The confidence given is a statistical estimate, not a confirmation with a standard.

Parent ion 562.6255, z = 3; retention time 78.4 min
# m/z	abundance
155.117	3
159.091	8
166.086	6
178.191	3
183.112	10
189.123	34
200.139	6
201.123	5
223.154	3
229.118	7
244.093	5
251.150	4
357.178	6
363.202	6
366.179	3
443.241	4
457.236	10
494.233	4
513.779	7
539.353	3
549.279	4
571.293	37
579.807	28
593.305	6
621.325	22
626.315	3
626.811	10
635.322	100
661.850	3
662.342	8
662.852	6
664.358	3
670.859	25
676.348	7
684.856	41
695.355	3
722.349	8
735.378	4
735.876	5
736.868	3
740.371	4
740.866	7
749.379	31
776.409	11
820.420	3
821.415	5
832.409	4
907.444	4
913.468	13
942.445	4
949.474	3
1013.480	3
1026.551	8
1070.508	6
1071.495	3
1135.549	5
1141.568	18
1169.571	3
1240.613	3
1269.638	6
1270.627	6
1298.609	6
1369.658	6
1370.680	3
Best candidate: KAYWQVHLDQVEVA
Estimated confidence: very high, 99%
Runners-up: none
PTMs: none | Elemental formula: C78H116N20O22 | Error: -1.6 ppm | Backbone bonds with an ion: 10 of 13 | Source protein: Cathepsin D (CTSD, P07339) | Protein positions: 267-280 | Protein's organism: Homo sapiens | Measured neutral mass: 1684.855 Da
Annotated peaks: {"imm(W)": 159.091, "b2-17": 183.112, "y2": 189.123, "b2": 200.139, "internal-LD-28": 201.123, "internal-HL-28": 223.154, "internal-LD": 229.118, "internal-DQ": 244.093, "internal-HL": 251.150, "internal-LDQ": 357.178, "b3": 363.202, "internal-HLD": 366.179, "b7^2+": 457.236, "internal-HLDQ": 494.233, "b8^2+": 513.779, "b4": 549.279, "b9^2+": 571.293, "b10-18^2+": 626.315, "b10-17^2+": 626.811, "b10^2+": 635.322, "y11^2+": 662.342, "b11-17^2+": 676.348, "b11^2+": 684.856, "b12-18^2+": 740.371, "b12-17^2+": 740.866, "b12^2+": 749.379, "b6": 776.409, "b7": 913.468, "b8": 1026.551, "b9": 1141.568, "b10": 1269.638}

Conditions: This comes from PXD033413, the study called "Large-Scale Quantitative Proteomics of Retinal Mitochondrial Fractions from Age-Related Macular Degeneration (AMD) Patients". Origin (species): Homo sapiens. Sample conditions: material: retinal pigment epithelium, organelle-enriched fraction; clinical group: early AMD (Minnesota Grading System stage 2). Protease used: trypsin. Spectrometer: Orbitrap Fusion Lumos.